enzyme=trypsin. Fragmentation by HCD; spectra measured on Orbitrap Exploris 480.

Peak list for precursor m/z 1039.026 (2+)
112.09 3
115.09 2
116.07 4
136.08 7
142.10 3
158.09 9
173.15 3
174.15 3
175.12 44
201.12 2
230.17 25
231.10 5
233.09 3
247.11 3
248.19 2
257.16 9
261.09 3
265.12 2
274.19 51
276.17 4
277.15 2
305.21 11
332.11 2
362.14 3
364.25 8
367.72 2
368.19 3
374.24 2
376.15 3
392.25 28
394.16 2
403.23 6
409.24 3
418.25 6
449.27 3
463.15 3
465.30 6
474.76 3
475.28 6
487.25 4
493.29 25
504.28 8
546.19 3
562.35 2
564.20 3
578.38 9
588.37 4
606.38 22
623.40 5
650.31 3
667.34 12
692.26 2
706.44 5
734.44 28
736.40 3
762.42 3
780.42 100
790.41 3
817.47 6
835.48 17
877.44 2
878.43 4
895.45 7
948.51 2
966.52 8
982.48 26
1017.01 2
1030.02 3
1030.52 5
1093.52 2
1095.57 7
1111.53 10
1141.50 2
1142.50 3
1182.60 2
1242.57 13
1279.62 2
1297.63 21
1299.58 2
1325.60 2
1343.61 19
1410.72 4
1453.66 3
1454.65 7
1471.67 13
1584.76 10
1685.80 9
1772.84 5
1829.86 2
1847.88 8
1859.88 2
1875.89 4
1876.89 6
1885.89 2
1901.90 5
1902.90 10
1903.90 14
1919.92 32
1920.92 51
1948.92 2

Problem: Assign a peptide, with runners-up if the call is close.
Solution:
1. (+304.21)-STLQTMESDIYTEVR (very high)

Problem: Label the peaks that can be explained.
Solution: y6 at 780.42 | y2 at 274.19 | y1 at 175.12 | b4 at 734.44 | b1 at 392.25 | y8 at 982.48 | b2 at 493.29 | b3 at 606.38 | b9 at 1297.63 | y11 at 1343.61 | b5 at 835.48 | y10 at 1242.57 | y12 at 1471.67 | y5 at 667.34 | tag ion at 305.21 | y13 at 1584.76 | y9 at 1111.53 | a3 at 578.38 | y14 at 1685.80 | y1-17 at 158.09 | y2-17 at 257.16 | a1 at 364.25 | b6 at 966.52 | y4 at 504.28 | b7 at 1095.57 | y12-17 at 1454.65 | y7 at 895.45 | immonium Y at 136.08 | b5-18 at 817.47 | y3 at 403.23 | b2-18 at 475.28 | a2 at 465.30 | TE internal at 231.10 | p-17(2+) at 1030.52 | a4 at 706.44 | y7-17 at 878.43 | b3-18 at 588.37 | b10 at 1410.72 | y4-17 at 487.25 | p-18(2+) at 1030.02 | y5-17 at 650.31 | y12-18 at 1453.66 | immonium R-17 at 112.09 | MESD internal at 463.15 | ME internal at 261.09 | YTE-18 internal at 376.15 | TME internal at 362.14 | y6-18 at 762.42 | YT-18 internal at 247.11 | TM internal at 233.09 | YT internal at 265.12 | y11-18 at 1325.60 | ESD internal at 332.11 | b9-18 at 1279.62 | YTE internal at 394.16 | b14-17 at 1885.89 | b6-18 at 948.51 | b8 at 1182.60 | IY internal at 277.15 | y7-18 at 877.44 | y9-18 at 1093.52

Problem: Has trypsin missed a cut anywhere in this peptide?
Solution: The peptide contains none.

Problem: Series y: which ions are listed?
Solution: y1, y2, y3, y4, y5, y6, y7, y8, y9, y10, y11, y12, y13 and y14.

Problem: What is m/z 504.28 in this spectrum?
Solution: The peak at m/z 504.28 is assigned to y4, which represents the last 4 residues (TEVR), charge 1+.

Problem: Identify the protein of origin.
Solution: Cytoskeleton-associated protein 4 (CKAP4, Q07065), residues 312 to 326.